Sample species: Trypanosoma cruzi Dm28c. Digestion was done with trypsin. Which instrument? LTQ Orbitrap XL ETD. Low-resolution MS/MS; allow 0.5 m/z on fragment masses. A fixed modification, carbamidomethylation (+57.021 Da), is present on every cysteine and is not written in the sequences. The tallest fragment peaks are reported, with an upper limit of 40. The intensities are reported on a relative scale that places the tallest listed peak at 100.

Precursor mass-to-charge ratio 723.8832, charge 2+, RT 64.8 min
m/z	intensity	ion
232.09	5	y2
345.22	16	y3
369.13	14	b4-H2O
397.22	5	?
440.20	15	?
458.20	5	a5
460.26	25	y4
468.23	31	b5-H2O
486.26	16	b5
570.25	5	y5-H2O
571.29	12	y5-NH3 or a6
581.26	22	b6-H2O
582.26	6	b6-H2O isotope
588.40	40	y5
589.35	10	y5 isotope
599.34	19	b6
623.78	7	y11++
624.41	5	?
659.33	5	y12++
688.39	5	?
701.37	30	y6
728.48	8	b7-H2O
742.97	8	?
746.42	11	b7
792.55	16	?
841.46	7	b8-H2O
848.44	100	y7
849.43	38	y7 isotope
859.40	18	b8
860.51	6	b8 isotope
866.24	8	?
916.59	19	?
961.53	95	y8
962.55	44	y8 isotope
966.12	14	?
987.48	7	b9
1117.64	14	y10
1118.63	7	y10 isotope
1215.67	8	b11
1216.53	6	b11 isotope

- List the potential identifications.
  EAEGVLFLQDLGR, secure

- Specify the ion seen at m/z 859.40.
  The signal at m/z 859.40 corresponds to b8, namely the first 8 residues (EAEGVLFL), charge 1+.

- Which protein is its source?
  Splicing factor 3B subunit 1 (TCDM_06414, V5BGS5), residues 671 to 683.